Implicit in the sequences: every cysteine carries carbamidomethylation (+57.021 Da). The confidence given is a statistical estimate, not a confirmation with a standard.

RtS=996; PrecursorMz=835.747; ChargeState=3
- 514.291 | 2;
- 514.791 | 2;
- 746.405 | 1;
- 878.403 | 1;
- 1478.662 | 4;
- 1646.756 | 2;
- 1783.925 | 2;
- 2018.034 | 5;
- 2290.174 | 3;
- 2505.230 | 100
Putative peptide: TDAEAPHRPSTWEPALASAAEAVK - 0.90
Calculated monoisotopic mass: 2504.2296 Da
Explained intensity: 97%
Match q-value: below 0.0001
From protein: Ferredoxin (Amuc_1611, B2ULY7)
Neutral mass: 2504.219 Da
Peak labels: 746.41 = y8, 514.29 = y11(2+), 1783.93 = y17, 2018.03 = y19, 878.40 = b8, 1478.66 = b13, 1646.76 = b15, 2505.23 = precursor, 514.79 = y11(2+) M+1

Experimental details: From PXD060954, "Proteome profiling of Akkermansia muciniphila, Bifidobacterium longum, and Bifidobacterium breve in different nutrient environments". Species sampled: Akkermansia muciniphila ATCC BAA-835. Proteolytic enzyme: trypsin. MS used: timsTOF Pro.